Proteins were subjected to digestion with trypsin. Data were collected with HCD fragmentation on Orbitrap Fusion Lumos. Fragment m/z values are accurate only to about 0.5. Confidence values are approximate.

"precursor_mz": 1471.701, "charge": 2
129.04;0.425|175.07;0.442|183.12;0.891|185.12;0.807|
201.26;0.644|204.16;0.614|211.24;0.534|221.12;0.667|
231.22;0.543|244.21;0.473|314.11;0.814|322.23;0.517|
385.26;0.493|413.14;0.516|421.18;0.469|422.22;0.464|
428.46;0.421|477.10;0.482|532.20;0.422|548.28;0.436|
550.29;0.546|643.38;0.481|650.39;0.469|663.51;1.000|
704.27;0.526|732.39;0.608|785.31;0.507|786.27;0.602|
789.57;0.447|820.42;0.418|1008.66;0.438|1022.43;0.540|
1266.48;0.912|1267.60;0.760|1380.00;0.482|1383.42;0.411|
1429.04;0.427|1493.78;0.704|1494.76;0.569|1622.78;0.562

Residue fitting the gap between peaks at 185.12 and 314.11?
Subtraction gives 128.99, which matches the residue mass of glutamate (E) (129.04).

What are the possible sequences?
ALEVFTAAYQNIQNIDEDEDLEVFR
How sure: firm, 99%

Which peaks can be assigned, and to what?
663.51: y5; 1266.48: y10; 314.11: b3; 185.12: b2; 1267.60: y10 isotope; 1493.78: y12; 732.39: b7; 1494.76: y12 isotope; 550.29: y4; 1022.43: y8; 322.23: y2; 413.14: b4; 643.38: b6-H2O; 421.18: y3; 175.07: y1

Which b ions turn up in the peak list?
b2, b3, b4 and b7.